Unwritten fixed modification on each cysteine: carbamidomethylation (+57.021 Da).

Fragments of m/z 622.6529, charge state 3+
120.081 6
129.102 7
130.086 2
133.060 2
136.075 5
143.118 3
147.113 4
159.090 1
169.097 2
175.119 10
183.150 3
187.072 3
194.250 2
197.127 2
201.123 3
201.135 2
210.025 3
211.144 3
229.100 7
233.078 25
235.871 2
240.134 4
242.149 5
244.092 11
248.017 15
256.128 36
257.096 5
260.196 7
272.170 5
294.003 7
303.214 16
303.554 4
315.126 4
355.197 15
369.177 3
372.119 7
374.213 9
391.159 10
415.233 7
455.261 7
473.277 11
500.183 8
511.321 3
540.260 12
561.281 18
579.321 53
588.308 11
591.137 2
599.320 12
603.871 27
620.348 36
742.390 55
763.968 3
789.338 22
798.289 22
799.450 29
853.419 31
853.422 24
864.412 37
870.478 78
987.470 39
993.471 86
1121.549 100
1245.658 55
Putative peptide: AGLDAGFIKEEDFVQAR - confident
Mods: none
Precursor error: +2.6 ppm
Cleavages seen: 8 of 16
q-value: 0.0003
Fragment assignments: 175.119 -> y1+, 374.213 -> y3+, 473.277 -> y4+, 620.348 -> y5+, 864.412 -> y7+, 993.471 -> y8+, 1121.549 -> y9+, 561.281 -> y9++, 242.149 -> b3+, 244.092 -> internal DAG, 391.159 -> internal DAGF, 120.081 -> immonium F

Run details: Sampled organism(s): Chlamydomonas reinhardtii. Experimental condition: material: cells, membrane-enriched pellet; treatment: UV-B; time: 16 h; medium: High Salt Medium. The digesting enzyme was trypsin. Instrument = Q Exactive HF.